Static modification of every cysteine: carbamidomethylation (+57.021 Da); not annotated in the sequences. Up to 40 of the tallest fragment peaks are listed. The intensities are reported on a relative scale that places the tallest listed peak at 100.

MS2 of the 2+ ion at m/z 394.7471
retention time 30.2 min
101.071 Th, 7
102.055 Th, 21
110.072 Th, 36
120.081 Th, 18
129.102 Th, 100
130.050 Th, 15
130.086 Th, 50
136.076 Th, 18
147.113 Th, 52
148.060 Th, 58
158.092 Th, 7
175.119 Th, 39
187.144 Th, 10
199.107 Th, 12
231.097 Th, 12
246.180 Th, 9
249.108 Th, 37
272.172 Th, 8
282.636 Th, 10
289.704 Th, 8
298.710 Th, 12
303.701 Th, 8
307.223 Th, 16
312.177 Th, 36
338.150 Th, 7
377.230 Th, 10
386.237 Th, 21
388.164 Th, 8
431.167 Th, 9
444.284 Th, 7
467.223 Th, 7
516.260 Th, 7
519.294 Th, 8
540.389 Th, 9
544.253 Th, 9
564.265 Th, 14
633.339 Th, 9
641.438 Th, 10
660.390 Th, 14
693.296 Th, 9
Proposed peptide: KKLGLTE
Assignment confidence: very strong
Modified residues: none
Elemental formula: C35H65N9O11
Theoretical neutral mass: 787.4804 Da
Share of listed intensity explained: 26%
Observed mass: 787.480 Da
Order not fixed by the main ion series: K2-L5
Peak annotations: y1 (148.060), y2 (249.108), E immonium (102.055), p-NH3(2+) (386.237), y1-H2O (130.050), y6 (660.390), y2-H2O (231.097), b6 (641.438), b5 (540.389)

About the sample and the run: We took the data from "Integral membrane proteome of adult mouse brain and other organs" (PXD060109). Species of origin: Mus musculus. The protease used was trypsin.